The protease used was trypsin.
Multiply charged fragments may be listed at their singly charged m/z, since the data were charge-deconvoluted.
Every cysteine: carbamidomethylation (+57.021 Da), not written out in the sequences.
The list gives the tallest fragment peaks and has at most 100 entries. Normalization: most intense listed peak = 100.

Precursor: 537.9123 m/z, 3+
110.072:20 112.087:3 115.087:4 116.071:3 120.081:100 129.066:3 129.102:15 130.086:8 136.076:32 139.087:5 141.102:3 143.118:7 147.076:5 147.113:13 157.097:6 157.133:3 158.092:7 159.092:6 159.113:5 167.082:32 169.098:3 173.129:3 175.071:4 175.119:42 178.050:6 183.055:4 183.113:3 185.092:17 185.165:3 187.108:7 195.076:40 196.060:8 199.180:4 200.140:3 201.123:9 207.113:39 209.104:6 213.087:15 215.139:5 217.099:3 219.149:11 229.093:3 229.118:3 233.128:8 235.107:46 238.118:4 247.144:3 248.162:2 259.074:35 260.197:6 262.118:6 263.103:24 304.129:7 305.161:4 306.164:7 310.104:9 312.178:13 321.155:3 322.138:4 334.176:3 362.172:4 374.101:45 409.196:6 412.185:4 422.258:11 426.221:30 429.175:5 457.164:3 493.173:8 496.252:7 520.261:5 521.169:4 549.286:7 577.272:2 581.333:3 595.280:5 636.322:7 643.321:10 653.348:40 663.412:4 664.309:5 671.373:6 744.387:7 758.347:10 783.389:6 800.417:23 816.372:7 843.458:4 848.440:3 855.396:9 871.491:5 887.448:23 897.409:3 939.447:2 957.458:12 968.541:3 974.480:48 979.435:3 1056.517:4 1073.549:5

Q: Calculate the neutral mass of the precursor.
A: The m/z less the proton mass (1.00728), all multiplied by 3, is 1610.715 Da.

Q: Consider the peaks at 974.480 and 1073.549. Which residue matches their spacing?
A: Delta = 99.069; match: valine (V) (residue mass 99.068).

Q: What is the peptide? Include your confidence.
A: EM(+15.99)DFVSSFNINHR - 0.99

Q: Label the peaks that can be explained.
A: imm. H 110.072, imm. R-NH3 112.087, imm. F 120.081, internal SS-CO 147.076, y1-NH3 158.092, internal VS-CO 159.113, internal VS-H2O 169.098, internal SS 175.071, y1 175.119, internal VS 187.108, internal SF-CO 207.113, b2-CH4SO 213.087, internal SF-H2O 217.099, internal FV-CO 219.149, internal SF 235.107, internal FV 247.144, b2-H2O 259.074, internal FN 262.118, internal DF 263.103, internal SSF-H2O 304.129, y2 312.178, internal SSF 322.138, internal FVS 334.176, internal DFV 362.172, b3-H2O 374.101, y3-NH3 409.196, y3 426.221, b4-H2O 521.169, y5-NH3 636.322, y5 653.348, y6-NH3 783.389, y6 800.417, y7 887.448, y8-NH3 957.458, y8 974.480, y9-NH3 1056.517, y9 1073.549

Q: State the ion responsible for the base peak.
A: Identity of m/z 120.081: imm. F - the immonium ion of phenylalanine.

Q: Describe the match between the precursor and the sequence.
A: Calculated m/z: 537.9122; error: +0.2 ppm.

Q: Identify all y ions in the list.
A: y1, y2, y3, y5, y6, y7, y8 and y9.